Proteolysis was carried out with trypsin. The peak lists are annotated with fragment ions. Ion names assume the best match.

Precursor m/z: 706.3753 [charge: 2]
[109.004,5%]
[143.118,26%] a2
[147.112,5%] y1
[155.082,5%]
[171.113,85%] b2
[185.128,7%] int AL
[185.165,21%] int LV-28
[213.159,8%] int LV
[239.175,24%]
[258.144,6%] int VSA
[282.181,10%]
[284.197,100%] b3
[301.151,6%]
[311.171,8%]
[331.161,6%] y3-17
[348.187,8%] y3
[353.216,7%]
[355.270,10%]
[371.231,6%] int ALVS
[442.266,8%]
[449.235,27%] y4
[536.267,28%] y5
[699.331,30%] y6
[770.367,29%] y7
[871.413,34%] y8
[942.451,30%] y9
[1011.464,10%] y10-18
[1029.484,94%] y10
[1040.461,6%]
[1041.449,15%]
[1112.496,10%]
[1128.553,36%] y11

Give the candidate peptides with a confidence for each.
VALVSATAYSTNSK [99%]